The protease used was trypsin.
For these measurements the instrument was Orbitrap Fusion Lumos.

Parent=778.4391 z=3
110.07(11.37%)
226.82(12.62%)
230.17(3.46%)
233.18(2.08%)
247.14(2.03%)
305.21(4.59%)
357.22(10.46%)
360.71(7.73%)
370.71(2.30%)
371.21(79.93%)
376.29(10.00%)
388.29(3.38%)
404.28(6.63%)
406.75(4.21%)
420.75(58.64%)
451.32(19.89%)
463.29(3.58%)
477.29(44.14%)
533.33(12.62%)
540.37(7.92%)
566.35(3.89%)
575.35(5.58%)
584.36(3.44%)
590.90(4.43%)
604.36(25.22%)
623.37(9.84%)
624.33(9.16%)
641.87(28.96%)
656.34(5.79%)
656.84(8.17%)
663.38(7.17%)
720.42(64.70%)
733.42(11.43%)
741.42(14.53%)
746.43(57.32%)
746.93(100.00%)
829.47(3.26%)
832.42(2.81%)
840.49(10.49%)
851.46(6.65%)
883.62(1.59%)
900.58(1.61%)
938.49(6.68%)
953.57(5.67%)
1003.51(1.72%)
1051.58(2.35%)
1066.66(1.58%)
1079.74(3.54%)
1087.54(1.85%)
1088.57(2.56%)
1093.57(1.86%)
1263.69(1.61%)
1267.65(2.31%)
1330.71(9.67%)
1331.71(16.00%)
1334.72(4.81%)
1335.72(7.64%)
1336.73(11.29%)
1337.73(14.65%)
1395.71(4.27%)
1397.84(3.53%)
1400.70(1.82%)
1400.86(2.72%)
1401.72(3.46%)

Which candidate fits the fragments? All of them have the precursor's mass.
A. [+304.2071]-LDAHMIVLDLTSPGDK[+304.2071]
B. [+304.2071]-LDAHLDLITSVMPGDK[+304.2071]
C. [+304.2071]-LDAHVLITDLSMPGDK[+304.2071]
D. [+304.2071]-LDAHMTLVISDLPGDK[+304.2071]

[+304.2071]-LDAHVLITDLSMPGDK[+304.2071], labeled C. Counting the matched b and y ions gives 9 for A, 10 for B, 20 for C and 9 for D.

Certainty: secure, 99%
Peak labels: {"Imm-H": 110.07, "intact tag": 305.21, "y4++": 360.71, "b4++": 371.21, "b5++": 420.75, "y1": 451.32, "b6++": 477.29, "b2": 533.33, "y2": 566.35, "b8-H2O++": 575.35, "b8++": 584.36, "b3": 604.36, "y3": 623.37, "b9++": 641.87, "y4": 720.42, "b4": 741.42, "b5": 840.49, "y5": 851.46, "y6": 938.49, "b6": 953.57, "y7": 1051.58, "b7": 1066.66, "y9": 1267.65}